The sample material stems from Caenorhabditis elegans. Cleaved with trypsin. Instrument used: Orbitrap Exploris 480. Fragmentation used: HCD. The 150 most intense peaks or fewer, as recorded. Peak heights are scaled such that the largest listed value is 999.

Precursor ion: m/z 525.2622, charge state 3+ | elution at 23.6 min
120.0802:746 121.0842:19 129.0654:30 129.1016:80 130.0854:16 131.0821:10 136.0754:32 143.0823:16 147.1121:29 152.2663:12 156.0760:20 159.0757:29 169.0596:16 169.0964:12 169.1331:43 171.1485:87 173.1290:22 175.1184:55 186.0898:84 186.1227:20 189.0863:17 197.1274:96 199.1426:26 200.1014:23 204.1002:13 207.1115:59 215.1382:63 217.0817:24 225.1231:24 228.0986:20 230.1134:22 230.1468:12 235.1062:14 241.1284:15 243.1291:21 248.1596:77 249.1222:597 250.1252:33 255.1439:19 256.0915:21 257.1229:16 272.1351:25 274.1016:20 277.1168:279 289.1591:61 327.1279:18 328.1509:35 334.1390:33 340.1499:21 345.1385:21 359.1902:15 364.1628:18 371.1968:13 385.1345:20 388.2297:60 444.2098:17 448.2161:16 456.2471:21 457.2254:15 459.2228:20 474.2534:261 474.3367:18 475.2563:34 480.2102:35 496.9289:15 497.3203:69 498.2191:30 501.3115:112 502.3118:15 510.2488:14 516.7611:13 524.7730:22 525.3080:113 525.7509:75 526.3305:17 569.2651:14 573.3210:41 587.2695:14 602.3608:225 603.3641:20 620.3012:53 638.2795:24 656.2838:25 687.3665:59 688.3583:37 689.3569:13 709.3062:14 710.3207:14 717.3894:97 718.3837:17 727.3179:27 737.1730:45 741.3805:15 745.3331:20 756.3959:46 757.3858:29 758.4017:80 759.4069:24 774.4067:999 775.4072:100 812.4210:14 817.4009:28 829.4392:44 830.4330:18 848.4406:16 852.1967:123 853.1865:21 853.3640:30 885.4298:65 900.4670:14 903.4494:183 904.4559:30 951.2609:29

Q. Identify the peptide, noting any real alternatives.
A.
- EIDTGASAAANVPETK [0.99]

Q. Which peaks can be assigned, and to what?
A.
  147.1121 y1
  248.1596 y2
  474.2534 y4
  573.3210 y5
  687.3665 y6
  758.4017 y7
  829.4392 y8
  900.4670 y9
  587.2695 b6
  745.3331 b8
  129.1016 y1-18
  130.0854 y1-17
  230.1468 y2-18
  359.1902 y3-18
  456.2471 y4-18
  457.2254 y4-17
  741.3805 y7-17
  225.1231 b2-18
  340.1499 b3-18
  498.2191 b5-18
  656.2838 b7-18
  727.3179 b8-18
  215.1382 a2
  475.2563 y4 iso1
  759.4069 y7 iso1

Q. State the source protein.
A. NOmpA Homolog (Drosophila nompA: no mechanoreceptor potential A) (noah-1, Q8T3B7), residues 567 to 582.

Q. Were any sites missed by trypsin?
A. It has none.

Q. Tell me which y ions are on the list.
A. y1, y2, y4, y5, y6, y7, y8 and y9.